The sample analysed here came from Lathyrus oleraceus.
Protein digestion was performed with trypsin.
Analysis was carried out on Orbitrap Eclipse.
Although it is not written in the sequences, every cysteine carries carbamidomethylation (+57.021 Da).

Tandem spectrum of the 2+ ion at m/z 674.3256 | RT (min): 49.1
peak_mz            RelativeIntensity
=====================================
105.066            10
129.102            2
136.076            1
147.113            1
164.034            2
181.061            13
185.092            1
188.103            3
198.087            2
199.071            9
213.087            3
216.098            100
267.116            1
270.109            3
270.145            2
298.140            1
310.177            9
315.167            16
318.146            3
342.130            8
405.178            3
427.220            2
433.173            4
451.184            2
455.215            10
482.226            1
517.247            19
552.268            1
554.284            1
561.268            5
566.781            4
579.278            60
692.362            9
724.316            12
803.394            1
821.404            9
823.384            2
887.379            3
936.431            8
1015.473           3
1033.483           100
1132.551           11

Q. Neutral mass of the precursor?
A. The m/z less the proton mass (1.00728), all multiplied by 2, is 1346.637 Da.

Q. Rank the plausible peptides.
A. SQVPDELPGDYK (prob. 99%)

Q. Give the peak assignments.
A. 147.113: y1+; 310.177: y2+; 482.226: y4+; 579.278: y5+; 692.362: y6+; 821.404: y7+; 936.431: y8+; 1033.483: y9+; 517.247: y9++; 1132.551: y10+; 566.781: y10++; 216.098: b2+; 315.167: b3+; 129.102: y1-H2O+; 561.268: y5-H2O+; 803.394: y7-H2O+; 1015.473: y9-H2O+; 198.087: b2-H2O+; 199.071: b2-NH3+; 298.140: b3-NH3+; 188.103: a2+; 185.092: int(PD-CO); 213.087: int(PD); 270.109: int(PGD); 342.130: int(PDE); 433.173: int(PGDY); 455.215: int(PDEL); 552.268: int(PDELP); 136.076: imm. Y

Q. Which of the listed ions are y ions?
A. y1, y2, y4, y5, y6, y7, y8, y9 and y10.

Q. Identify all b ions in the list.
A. b2 and b3.

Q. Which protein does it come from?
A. Uncharacterized protein (KIW84_062084, A0A9D5A360, Pisum sativum), residues 149 to 160.

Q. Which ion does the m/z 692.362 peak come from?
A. Ion: y6+. m/z: 692.362. Corresponds to the last 6 residues (LPGDYK), charge 1+.